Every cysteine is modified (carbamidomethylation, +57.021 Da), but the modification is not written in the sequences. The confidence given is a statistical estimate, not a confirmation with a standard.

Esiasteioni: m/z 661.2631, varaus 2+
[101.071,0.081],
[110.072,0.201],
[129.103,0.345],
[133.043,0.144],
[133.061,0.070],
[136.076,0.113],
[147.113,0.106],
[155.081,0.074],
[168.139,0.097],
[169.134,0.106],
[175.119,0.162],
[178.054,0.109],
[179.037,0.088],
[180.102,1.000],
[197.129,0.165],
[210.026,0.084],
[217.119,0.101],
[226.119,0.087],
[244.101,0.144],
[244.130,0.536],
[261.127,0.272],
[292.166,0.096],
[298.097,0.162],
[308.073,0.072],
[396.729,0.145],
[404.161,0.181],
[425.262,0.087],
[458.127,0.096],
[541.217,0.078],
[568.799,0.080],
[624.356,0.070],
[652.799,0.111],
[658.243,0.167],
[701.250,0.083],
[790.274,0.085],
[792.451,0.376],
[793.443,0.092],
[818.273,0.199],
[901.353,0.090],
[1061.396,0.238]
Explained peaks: y(3) 244.130, y(4) 404.161, y(5) 541.217, y(6) 701.250, y(9) 1061.396, b(2) 261.127, y(3)-18 226.119, b(2)-64 197.129, int CHC 458.127, H immonium 110.072, C(cam) immonium 133.043
Ranking: {"LM[+15.9949]CSLCHCPGA": "99%"}
Mods: oxidation on M2 | Mass error: +2.5 ppm | Share of listed intensity explained: 32% | Cleavages seen: 5 of 10 | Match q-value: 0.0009 | Precursor neutral mass: 1320.512 Da | Specificity: one end was not made by the enzyme | Residues whose order the peaks leave open: L1-M2, C3-L5, P9-A11

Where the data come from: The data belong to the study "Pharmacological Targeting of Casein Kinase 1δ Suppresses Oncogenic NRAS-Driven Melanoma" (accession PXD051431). Source species: Homo sapiens. Recorded for this sample: strain: SK-MEL-103; material: cells; treatment: bait: empty vector (FLAG-S); extract: tandem affinity purification (anti-FLAG then S-protein). Protease used: trypsin. The spectra come from Q Exactive, and fragmentation was by HCD.